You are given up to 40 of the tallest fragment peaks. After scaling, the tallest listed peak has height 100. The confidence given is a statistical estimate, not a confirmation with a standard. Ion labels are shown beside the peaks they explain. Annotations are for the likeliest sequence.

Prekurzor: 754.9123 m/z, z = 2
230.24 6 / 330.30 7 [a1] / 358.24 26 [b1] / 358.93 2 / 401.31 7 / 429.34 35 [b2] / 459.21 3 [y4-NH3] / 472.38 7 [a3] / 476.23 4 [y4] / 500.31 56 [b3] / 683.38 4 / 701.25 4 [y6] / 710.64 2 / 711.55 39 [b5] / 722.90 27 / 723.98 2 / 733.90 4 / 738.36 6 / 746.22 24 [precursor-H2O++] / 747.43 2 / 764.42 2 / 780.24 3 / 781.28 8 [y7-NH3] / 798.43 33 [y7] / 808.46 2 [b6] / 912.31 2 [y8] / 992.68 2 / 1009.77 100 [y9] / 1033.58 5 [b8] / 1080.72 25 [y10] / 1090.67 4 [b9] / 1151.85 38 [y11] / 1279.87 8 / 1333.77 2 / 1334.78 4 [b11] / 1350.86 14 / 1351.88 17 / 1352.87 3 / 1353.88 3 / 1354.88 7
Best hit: (tmt)-QAAPNPPQGPFR 99%
Mods: a TMT 6/10/11-plex tag on the N-terminus
Calculated monoisotopic mass: 1507.8099 Da
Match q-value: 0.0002
Protein match: Uncharacterized protein (PAPYR_3225, A0ABQ8UN28)
Location: 142-153
Protein's organism: Paratrimastix pyriformis
Measured neutral mass: 1507.810 Da

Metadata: Organism of origin: Paratrimastix pyriformis. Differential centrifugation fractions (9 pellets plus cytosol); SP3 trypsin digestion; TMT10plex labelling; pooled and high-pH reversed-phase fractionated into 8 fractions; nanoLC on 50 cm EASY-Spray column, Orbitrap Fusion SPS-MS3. Experimental condition: material: cells; tmt channels: differential centrifugation subcellular fractions (LOPIT). The proteins underwent trypsin digestion. Acquired on Orbitrap Fusion with CID. Low-resolution MS/MS; allow 0.5 m/z on fragment masses.